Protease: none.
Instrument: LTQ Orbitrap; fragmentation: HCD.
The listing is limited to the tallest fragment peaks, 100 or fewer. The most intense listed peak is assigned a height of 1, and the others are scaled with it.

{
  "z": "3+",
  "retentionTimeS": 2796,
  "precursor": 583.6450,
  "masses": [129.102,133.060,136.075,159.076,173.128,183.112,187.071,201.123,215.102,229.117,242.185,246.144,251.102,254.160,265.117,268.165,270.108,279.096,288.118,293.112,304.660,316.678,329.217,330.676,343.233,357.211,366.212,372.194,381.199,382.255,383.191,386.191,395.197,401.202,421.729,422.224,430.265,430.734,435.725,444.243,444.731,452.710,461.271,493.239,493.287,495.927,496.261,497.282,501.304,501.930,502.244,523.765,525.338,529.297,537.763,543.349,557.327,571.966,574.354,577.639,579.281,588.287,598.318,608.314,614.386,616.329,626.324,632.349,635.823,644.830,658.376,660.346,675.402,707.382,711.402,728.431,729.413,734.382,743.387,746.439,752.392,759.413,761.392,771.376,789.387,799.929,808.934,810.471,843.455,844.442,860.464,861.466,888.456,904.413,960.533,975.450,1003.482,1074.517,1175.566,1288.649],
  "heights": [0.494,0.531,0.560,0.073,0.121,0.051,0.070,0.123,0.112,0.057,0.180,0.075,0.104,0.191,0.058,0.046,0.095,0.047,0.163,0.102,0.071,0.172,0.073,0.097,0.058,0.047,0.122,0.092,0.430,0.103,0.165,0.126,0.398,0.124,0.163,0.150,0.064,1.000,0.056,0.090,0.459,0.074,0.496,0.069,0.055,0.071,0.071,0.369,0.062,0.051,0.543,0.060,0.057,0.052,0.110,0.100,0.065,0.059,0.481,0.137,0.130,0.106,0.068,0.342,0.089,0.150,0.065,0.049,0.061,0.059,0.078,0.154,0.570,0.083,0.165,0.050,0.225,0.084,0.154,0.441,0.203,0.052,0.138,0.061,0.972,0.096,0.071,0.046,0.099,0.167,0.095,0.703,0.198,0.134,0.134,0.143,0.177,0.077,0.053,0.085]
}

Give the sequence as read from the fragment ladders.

At charge 3+, a precursor m/z of 583.6450 gives a neutral mass of 1747.913 Da.

y ions in order from the C-terminus, measured from water plus a proton (19.018):
y1 133.060: +114.042 = N
y2 246.144: +113.084 = L/I
y4 461.271: +215.127 = perhaps K + S (order unknown)
y5 574.354: +113.083 = L/I
y6 675.402: +101.048 = T
y7 746.439: +71.037 = A
y8 861.466: +115.027 = D
y9 960.533: +99.067 = V
Intact peptide (MH+) less the final y ion: 788.39 = an unresolved gap

Reading from the N-terminal end, the b series starts at a proton (1.007):
b2 254.160: +253.153 = perhaps P + R (order unknown)
b3 382.255: +128.095 = K
b4 497.282: +115.027 = D
b5 660.346: +163.064 = Y
b6 789.387: +129.041 = E
b7 888.456: +99.069 = V
b8 1003.482: +115.026 = D
b9 1074.517: +71.035 = A
b10 1175.566: +101.049 = T
b11 1288.649: +113.083 = L/I

What the steps support is [gap 253.153]KDYEVDATL[gap 215.127]LN; they leave the rest open. L = Leu or Ile.

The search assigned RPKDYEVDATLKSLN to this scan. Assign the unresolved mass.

The gap of 253.153 is RP, calculated 253.154.
The gap of 215.127 is KS, calculated 215.127.
The peptide's calculated mass is 1747.910 Da.

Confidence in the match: 99%
Annotation:
789.387: b6
861.466: y8
675.402: y6
136.075: imm. Y
502.244: b8++
133.060: y1
461.271: y4
574.354: y5
444.731: b7++
746.439: y7
395.197: b6++
497.282: b4
729.413: y7-NH3
752.392: b13++
888.456: b7
254.160: b2
242.185: int LK
1003.482: b8
844.442: y8-NH3
288.118: int DAT
743.387: b13-H2O++
660.346: b5
761.392: a6
577.639: precursor-H2O+++
960.533: y9
579.281: b10-H2O++
386.191: b6-H2O++
401.202: int DATL
201.123: int SL
173.128: int SL-CO
215.102: int VD
537.763: b9++
588.287: b10++
251.102: int DY-CO
382.255: b3
293.112: int YE
843.455: y8-H2O
330.676: b5++
799.929: b14-H2O++
270.108: int DAT-H2O
860.464: a7
444.243: y4-NH3
1288.649: b11
658.376: y6-NH3
1074.517: b9
246.144: y2
329.217: int LKS
159.076: int DA-CO
808.934: b14++
187.071: int DA
493.239: b8-H2O++
557.327: y5-NH3
430.265: int TLKS
771.376: b6-H2O
635.823: b11-H2O++
644.830: b11++
265.117: int YE-CO
343.233: int TLK
229.117: y2-NH3
435.725: b7-H2O++
1175.566: b10
183.112: int SL-H2O
728.431: y7-H2O
632.349: a5
279.096: int DY